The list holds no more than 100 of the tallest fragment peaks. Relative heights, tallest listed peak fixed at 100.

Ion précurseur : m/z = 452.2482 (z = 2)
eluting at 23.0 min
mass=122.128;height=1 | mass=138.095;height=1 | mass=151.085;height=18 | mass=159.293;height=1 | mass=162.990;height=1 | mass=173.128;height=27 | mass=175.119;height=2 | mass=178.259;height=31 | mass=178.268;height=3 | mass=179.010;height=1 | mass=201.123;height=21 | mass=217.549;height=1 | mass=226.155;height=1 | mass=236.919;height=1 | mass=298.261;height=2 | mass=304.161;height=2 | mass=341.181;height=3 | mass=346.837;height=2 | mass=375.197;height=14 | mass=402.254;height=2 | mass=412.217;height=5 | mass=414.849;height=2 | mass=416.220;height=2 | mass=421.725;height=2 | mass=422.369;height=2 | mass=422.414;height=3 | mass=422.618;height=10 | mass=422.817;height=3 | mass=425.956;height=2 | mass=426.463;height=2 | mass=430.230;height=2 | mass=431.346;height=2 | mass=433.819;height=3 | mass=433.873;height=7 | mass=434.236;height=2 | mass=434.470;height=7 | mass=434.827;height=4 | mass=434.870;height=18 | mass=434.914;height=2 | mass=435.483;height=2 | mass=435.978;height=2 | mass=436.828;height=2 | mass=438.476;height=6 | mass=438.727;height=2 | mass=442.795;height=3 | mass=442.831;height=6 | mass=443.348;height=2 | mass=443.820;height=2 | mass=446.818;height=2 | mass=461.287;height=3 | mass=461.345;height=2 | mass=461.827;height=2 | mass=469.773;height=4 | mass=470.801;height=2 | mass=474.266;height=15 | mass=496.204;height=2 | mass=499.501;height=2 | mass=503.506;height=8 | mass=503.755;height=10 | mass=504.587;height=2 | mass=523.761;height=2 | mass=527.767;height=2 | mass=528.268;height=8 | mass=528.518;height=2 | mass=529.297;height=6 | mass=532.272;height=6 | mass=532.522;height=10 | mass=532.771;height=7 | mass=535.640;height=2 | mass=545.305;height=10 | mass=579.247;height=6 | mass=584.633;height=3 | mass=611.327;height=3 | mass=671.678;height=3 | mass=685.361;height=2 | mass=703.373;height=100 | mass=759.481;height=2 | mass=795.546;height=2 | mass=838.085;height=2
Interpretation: TVSAAVAER
Chance of being right: 99%
Modified residues: none | Elemental formula: C37H66N12O14 | Monoisotopic mass: 902.4821 Da | Mass error: -0.3 ppm | Share of listed intensity explained: 44% | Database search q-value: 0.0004 | Protein match: Testis-specific Y-encoded-like protein 1 (TSPYL1, Q9H0U9) | Protein positions: 162-170 | Organism: Homo sapiens | Order taken from the database: T1-V2, S3-A4
Fragment annotation:
173.128,a(2)
175.119,y(1)
201.123,b(2)
304.161,y(2)
341.181,b(4)-H2O
375.197,y(3)
412.217,b(5)-H2O
430.230,b(5)
474.266,y(4)
529.297,b(6)
545.305,y(5)
685.361,y(7)-H2O
703.373,y(7)

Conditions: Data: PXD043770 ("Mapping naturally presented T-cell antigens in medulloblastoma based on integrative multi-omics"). The sample was prepared from Homo sapiens. Tissue lysed in CHAPS buffer; HLA-I (W6/32) and HLA-II (Tü39/L243) immunoaffinity purification, TFA elution, ultrafiltration; some ZipTip C18 desalted, others direct injection; label-free DDA on Orbitrap Fusion Lumos. Sample conditions: material: brain tumor tissue; clinical group: medulloblastoma; extract: HLA class I immunoprecipitation (W6/32). Enzyme field: none; sample not digested. Peptides were fragmented with CID and the spectra were recorded on Orbitrap Fusion Lumos.